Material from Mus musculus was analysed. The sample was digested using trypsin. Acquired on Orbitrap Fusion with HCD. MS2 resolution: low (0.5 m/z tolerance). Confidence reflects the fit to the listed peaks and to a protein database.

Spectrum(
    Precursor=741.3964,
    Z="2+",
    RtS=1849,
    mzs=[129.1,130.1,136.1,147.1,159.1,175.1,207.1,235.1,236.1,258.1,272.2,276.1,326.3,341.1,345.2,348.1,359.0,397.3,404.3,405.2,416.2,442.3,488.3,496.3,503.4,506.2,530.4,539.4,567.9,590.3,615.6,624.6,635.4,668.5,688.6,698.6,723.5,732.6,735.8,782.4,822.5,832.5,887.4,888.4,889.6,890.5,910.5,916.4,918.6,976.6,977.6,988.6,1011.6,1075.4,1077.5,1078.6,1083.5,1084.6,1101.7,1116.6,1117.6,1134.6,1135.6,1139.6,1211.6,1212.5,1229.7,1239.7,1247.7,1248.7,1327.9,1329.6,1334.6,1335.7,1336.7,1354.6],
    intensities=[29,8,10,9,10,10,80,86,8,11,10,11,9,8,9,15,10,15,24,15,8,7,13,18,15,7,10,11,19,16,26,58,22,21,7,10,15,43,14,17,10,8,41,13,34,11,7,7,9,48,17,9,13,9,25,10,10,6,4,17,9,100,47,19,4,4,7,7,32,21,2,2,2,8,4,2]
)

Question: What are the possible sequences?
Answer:
1. SFLGTSGELSVKEK, 99%

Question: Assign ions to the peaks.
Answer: y1 147.1, y2 276.1, y3 404.3, y4 503.4, y5 590.3, y7 832.5, y8 889.6, y9 976.6, y10 1077.5, y10^2 539.4, y11 1134.6, y11^2 567.9, y12 1247.7, y12^2 624.6, b2 235.1, b3 348.1, b4 405.2, b5 506.2, b11 1078.6, b13 1335.7, b13^2 668.5, y1-H2O 129.1, y2-H2O 258.1, y10-H2O^2 530.4, y11-H2O 1116.6, y12-H2O 1229.7, b5-H2O 488.3, a2 207.1, p-H2O^2 732.6, y8 isotope 890.5, y9 isotope 977.6, y11-H2O isotope 1117.6, y11 isotope 1135.6, y12 isotope 1248.7, b13 isotope 1336.7